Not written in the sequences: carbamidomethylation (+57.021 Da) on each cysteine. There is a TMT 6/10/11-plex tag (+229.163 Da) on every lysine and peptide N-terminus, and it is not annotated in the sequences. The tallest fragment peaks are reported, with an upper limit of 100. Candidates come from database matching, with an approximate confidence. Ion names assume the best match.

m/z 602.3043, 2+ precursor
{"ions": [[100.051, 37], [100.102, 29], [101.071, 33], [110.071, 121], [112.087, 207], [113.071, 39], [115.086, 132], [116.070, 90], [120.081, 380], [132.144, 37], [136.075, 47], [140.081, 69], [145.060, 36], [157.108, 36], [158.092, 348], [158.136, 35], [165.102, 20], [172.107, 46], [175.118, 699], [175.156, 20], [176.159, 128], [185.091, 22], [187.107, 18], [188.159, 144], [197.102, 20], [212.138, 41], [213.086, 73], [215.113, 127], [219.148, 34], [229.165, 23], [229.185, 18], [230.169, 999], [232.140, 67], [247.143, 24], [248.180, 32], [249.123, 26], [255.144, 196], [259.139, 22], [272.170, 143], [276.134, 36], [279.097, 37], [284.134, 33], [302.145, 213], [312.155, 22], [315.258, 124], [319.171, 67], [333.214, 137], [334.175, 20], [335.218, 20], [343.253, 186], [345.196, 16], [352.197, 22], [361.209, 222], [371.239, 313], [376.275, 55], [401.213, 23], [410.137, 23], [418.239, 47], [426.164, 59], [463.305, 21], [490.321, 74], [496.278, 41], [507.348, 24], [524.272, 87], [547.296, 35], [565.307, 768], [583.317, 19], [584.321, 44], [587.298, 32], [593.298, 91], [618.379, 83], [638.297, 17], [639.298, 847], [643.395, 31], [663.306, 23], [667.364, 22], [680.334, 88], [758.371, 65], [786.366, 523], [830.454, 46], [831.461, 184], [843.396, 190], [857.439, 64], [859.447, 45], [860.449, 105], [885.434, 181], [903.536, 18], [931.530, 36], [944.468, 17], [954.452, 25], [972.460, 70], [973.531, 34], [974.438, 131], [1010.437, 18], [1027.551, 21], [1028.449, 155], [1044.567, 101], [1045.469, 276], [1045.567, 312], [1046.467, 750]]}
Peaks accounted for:
- y1 +R, 175.118
- y2 +G, 232.140
- y3 +S, 319.171
- y4 +V, 418.239
- y5 +F, 565.307
- y6 +D, 680.334
- y7 +Y, 843.396
- b1 +M, 361.209
- b2 +Y, 524.272
- b3 +D, 639.298
- b4 +F, 786.366
- b5 +V, 885.434
- b6 +S, 972.460
- y1-H2O, 157.108
- y1-NH3, 158.092
- y2-NH3, 215.113
- y3-NH3, 302.145
- y4-NH3, 401.213
- y5-H2O, 547.296
- y6-NH3, 663.306
- b6-H2O, 954.452
- a1, 333.214
- a2, 496.278
- a4, 758.371
- a5, 857.439
- a6, 944.468
- precursor-H2O++, 593.298
- SG internal, 145.060
- VS internal, 187.107
- FV-CO internal, 219.148
- FV internal, 247.143
- YD internal, 279.097
- FVS internal, 334.175
- YDF internal, 426.164
- R-NH3 immonium, 112.087
- F immonium, 120.081
- Y immonium, 136.075
- whole tag, 230.169
Proposed peptides:
1) MYDFVSGR (confidence 0.99)
Molecular formula: C51[13C]4H83N12[15N]O15S; Calculated mass: 1202.5957 Da; Intensity explained: 58%; Bonds covered: 7 of 7; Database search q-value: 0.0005; Species: Nematostella vectensis

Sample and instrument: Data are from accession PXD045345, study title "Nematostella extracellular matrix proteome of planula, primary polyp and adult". The sample was taken from Nematostella vectensis. Conditions of this sample: material: decellularized mesoglea (extracellular matrix). The peptides result from digestion with trypsin. Source instrument: Q Exactive.